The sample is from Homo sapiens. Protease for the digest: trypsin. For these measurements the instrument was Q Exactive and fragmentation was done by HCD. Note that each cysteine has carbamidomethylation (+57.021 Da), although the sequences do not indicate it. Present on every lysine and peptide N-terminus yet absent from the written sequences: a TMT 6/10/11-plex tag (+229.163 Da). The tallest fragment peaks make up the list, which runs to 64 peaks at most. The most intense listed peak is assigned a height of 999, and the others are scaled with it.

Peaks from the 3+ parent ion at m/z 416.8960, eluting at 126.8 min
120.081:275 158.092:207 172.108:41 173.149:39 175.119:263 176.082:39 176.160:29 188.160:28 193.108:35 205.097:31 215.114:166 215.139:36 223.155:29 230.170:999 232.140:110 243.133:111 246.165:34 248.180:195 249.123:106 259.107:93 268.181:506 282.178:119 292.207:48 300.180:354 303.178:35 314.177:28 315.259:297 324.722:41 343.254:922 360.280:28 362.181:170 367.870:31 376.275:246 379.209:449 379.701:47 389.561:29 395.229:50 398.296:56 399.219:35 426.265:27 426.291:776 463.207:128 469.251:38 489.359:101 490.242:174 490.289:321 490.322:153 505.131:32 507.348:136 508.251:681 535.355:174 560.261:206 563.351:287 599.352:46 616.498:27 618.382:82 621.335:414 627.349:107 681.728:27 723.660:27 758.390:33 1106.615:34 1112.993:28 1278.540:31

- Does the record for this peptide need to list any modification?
  No reportable modification.

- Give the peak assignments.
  [(120.081, "imm. F"), (158.092, "y1-NH3+"), (175.119, "y1+"), (230.170, "tag ion"), (303.178, "y2+"), (315.259, "a1+"), (343.254, "b1+"), (463.207, "y3+"), (490.322, "b2+"), (560.261, "y4+"), (618.382, "b3+")]

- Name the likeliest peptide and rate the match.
  LFQAPCQR
ID confidence: 0.95
Also possible: none
Another precursor seems to contribute: LM[Oxidation]HLEFGR [z=3] - y2+ 232.140, y3+ 379.209, b2+ 490.289, y4+ 508.251, y5+ 621.335, b3+ 627.349, y6+ 758.390